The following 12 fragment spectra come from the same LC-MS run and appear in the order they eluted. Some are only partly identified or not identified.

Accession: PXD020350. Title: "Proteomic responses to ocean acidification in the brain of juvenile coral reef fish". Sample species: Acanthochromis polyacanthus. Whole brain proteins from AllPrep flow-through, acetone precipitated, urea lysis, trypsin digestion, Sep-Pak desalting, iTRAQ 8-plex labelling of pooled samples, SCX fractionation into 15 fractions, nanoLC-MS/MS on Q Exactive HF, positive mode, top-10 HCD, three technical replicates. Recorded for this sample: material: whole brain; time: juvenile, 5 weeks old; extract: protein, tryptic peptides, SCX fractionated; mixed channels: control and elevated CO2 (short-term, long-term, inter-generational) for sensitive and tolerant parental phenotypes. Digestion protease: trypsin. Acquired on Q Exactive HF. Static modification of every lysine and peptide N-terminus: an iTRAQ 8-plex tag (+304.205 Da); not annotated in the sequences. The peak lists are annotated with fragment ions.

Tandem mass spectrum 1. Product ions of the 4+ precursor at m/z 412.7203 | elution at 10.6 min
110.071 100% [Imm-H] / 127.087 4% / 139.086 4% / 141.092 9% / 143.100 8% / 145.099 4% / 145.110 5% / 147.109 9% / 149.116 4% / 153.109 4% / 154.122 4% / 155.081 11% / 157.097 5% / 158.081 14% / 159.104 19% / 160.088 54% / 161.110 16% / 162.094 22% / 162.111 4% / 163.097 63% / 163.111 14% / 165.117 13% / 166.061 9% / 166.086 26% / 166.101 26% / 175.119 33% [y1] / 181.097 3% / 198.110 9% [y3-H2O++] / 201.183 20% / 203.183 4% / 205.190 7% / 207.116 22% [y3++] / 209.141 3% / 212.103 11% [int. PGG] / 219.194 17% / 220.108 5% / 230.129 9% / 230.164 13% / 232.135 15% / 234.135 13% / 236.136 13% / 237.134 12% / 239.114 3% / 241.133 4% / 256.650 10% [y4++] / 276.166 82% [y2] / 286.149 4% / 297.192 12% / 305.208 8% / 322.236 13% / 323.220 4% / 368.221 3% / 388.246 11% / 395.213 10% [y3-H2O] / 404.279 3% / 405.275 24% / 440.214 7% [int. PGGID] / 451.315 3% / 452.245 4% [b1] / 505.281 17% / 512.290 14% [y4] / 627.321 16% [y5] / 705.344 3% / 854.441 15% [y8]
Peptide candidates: {"M[+15.9949]LMPGGIDVHTR via the M+1 peak": "95%"}
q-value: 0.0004

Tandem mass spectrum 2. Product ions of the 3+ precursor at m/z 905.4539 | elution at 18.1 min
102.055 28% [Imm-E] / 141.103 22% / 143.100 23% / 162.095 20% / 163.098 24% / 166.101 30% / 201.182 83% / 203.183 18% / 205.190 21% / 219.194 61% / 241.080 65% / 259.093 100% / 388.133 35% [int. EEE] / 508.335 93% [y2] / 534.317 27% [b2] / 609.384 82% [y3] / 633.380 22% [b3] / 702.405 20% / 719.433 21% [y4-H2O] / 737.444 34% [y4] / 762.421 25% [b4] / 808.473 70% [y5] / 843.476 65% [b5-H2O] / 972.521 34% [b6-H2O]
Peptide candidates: {"TQVEVEN[+0.9840]GEEEEEVAQTGK": "85%", "TQVEVENGEEEEEVAQTGK via the M+1 peak": "5%"}

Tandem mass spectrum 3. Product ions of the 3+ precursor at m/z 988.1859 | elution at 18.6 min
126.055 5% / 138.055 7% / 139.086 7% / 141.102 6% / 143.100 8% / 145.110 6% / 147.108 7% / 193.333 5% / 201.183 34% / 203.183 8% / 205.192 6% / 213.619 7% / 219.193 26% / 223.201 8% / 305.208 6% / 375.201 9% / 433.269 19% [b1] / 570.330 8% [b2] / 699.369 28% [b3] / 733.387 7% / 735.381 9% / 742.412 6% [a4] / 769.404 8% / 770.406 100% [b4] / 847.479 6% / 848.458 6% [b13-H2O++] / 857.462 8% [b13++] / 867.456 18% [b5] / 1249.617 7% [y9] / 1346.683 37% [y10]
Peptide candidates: {"QHEAPPPTINNLPPDKN[+0.9840]GTNQA": "75%", "QHEAPPPTINNLPPDKNGTN[+0.9840]QA": "10%"}

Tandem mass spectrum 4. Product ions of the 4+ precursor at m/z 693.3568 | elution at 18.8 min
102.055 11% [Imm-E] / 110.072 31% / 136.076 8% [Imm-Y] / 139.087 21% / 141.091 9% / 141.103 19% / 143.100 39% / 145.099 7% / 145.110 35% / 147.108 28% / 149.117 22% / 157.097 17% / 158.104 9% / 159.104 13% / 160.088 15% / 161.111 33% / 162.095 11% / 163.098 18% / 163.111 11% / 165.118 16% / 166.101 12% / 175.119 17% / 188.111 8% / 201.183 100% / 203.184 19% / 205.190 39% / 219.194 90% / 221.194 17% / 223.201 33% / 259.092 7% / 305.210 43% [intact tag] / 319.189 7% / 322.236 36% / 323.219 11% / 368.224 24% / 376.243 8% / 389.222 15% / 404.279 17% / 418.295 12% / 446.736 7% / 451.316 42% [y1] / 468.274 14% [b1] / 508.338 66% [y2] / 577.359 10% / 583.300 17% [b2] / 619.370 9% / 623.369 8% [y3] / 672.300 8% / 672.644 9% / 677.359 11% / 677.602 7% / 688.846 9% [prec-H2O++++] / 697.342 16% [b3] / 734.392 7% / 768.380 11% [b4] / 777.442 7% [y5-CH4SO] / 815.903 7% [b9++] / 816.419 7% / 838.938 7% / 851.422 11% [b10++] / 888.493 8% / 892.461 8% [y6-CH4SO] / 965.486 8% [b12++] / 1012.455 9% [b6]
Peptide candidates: {"YDNAEDAKDALDAM[+15.9949]N[+0.9840]GK": "85%"}

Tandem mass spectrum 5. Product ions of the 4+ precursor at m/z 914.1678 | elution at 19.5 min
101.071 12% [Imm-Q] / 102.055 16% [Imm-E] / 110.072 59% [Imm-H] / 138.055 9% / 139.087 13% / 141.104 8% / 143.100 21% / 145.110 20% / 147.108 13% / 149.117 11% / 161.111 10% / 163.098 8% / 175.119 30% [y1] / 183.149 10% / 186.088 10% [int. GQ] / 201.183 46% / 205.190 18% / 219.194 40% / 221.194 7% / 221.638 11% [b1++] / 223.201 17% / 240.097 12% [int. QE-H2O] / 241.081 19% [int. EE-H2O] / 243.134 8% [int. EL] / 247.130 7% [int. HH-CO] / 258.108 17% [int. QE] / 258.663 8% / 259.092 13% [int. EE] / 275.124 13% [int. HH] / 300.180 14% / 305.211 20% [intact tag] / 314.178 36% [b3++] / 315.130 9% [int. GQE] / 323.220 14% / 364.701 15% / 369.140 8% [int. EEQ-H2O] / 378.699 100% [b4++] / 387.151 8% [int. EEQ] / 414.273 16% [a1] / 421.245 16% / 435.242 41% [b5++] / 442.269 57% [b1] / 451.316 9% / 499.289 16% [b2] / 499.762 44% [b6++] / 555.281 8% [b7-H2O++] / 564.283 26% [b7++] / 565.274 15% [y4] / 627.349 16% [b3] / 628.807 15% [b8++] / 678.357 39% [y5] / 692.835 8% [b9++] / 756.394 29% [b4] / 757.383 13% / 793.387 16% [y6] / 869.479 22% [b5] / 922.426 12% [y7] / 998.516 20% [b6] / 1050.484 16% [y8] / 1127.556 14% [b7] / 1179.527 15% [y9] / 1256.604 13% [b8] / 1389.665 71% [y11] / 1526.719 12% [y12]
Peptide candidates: {"HGQELEEEQEEM[+15.9949]AEHHPLEQEDLNFER via the M+1 peak": "98%"}
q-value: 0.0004

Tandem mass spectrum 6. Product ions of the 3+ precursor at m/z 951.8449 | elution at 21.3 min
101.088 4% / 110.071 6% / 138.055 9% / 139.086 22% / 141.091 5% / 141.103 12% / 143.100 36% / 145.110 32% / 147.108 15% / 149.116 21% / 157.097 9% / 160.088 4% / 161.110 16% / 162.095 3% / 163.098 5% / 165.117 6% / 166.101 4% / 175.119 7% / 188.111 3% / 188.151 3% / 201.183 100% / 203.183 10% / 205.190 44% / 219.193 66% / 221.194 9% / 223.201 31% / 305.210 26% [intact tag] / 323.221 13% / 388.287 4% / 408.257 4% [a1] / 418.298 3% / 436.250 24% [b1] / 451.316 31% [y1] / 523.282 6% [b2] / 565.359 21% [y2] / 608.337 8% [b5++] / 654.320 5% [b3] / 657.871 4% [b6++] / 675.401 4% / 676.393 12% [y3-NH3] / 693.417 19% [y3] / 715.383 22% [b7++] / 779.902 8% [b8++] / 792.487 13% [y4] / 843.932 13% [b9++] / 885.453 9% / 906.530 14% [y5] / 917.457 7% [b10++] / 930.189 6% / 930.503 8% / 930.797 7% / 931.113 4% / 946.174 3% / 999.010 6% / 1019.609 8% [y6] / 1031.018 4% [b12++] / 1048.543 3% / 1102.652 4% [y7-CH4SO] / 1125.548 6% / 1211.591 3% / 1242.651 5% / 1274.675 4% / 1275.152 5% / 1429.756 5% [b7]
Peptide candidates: {"MSMKEVDEQM[+15.9949]LNVQNK via the M+1 peak": "99%"}
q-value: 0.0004

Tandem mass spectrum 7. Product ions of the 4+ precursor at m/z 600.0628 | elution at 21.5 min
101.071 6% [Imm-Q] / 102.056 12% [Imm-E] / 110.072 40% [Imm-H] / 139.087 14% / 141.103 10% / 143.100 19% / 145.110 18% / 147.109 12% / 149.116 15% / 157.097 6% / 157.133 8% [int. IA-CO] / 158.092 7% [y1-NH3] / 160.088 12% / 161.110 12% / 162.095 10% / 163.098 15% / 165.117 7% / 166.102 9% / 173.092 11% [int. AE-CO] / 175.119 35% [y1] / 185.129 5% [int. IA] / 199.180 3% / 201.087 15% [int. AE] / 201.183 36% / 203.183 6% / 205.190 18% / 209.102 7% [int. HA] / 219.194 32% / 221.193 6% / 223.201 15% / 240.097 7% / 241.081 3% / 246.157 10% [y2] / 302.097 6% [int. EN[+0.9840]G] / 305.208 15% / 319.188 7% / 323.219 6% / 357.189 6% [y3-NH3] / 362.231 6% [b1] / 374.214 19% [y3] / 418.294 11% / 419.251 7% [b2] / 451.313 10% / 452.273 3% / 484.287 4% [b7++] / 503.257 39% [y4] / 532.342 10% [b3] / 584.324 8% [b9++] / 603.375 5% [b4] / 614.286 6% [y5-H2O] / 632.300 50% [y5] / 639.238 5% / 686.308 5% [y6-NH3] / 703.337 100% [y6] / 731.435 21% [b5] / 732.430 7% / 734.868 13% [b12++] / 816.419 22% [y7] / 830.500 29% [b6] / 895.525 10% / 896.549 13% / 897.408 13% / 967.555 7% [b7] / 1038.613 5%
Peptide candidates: {"GGIAQVHAEN[+0.9840]GEIIAEEQAR": "95%"}
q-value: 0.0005

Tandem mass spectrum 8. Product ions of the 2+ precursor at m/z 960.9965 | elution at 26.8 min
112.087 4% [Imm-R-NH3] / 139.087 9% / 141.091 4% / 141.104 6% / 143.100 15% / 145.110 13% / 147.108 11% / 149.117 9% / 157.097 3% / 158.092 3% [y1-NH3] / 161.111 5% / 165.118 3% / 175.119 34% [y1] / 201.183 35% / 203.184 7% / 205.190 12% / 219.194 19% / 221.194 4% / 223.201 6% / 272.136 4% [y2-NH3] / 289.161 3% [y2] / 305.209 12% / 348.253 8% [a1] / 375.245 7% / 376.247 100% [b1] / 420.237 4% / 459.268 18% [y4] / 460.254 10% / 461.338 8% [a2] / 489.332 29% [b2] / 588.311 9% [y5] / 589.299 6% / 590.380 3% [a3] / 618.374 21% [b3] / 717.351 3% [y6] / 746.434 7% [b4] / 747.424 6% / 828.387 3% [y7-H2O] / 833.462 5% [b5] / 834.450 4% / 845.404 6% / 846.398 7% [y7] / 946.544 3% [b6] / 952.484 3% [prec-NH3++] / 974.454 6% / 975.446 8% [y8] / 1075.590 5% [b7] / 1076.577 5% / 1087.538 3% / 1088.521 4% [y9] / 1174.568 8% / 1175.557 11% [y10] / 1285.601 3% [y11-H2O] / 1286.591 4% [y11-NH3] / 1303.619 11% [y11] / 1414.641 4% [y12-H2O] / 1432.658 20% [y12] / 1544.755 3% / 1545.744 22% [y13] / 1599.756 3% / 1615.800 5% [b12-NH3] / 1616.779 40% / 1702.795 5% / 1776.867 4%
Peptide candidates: {"AIEQSIEQ[+0.9840]EEGLNR": "85%", "AIEQ[+0.9840]SIEQEEGLNR": "10%"}
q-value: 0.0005

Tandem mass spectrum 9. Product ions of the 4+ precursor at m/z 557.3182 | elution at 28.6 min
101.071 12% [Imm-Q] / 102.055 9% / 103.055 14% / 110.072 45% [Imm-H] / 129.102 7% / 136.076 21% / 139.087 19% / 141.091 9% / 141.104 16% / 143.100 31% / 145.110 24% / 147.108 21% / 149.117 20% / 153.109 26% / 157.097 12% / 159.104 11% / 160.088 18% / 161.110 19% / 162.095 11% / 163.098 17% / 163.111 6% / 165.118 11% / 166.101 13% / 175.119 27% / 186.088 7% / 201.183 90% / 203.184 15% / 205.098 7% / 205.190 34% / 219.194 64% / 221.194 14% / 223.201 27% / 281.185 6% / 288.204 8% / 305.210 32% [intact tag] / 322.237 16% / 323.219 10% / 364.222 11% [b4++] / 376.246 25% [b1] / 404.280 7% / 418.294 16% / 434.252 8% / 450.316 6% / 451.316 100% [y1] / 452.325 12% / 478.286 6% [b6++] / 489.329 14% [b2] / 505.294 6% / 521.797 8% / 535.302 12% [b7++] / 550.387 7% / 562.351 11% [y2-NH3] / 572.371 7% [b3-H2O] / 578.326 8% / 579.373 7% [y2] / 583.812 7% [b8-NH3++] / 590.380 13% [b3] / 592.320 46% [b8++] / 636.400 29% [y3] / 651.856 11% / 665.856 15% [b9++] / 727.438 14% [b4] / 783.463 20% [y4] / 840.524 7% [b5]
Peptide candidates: {"AITHLN[+0.9840]NNFLFGQK": "60%", "AITHLNN[+0.9840]NFLFGQK": "30%", "AITHLNNN[+0.9840]FLFGQK": "10%"}

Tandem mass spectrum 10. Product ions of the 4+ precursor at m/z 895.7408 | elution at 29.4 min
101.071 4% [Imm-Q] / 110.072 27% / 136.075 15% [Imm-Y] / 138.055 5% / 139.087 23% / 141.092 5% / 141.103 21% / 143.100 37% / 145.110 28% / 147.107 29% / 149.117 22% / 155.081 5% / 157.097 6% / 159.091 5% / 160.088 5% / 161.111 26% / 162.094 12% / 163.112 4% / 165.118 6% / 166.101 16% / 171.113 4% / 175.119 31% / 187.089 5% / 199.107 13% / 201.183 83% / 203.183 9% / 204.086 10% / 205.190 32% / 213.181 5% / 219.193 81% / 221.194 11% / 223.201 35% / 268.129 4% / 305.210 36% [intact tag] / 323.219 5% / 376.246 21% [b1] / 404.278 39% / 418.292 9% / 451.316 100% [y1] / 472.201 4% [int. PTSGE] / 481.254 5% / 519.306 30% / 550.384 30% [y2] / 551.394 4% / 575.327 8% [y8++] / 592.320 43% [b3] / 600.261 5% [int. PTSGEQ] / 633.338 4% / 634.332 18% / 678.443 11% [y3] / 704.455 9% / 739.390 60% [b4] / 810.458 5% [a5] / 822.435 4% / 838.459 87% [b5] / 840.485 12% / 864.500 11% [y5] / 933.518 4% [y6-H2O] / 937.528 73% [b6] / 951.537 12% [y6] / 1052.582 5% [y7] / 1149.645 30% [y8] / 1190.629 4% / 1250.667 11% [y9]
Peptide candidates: {"ATDFVVPGPGKVEM[+15.9949]IYTPTSGEQVK via the M+1 peak": "90%"}
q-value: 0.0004

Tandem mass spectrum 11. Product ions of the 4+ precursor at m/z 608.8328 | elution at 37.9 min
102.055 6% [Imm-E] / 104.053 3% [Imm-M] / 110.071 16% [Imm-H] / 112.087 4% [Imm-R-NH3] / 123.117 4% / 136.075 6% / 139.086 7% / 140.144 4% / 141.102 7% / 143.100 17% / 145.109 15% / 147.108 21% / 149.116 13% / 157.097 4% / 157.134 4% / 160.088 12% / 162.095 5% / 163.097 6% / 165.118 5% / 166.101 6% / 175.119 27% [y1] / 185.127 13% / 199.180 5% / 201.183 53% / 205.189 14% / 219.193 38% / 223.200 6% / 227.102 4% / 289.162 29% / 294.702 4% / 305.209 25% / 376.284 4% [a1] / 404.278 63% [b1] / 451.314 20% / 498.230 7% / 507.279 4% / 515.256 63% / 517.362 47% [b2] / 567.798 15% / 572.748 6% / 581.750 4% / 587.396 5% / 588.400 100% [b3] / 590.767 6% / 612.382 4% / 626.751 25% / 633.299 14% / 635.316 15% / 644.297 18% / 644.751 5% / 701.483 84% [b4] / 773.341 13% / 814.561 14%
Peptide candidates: {"VLALSELSM[+15.9949]HSENLLLEGR via the M+1 peak": "30%"}

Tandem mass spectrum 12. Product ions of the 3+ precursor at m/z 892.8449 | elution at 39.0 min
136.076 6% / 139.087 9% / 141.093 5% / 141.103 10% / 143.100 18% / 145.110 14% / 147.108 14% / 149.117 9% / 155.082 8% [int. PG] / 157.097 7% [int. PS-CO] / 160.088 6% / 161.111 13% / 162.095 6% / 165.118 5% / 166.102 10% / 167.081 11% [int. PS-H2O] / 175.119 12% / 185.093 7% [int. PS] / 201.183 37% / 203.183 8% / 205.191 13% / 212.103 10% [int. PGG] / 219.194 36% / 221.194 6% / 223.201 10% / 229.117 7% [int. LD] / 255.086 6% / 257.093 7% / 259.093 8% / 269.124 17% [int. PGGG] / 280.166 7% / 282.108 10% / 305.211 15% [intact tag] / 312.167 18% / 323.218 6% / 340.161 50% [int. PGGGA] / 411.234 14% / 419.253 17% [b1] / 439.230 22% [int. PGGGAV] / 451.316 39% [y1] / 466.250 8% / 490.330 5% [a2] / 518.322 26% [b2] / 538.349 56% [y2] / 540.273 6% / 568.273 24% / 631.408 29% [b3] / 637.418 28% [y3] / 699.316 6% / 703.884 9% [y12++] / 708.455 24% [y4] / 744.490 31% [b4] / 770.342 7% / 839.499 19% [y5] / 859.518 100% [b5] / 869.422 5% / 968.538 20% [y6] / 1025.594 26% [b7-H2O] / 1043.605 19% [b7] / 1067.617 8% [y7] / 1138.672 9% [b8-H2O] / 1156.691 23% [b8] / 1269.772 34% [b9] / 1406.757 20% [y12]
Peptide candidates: {"NVLLDPSLLPGGGAVEMAVSK via the M+1 peak": "99%"}
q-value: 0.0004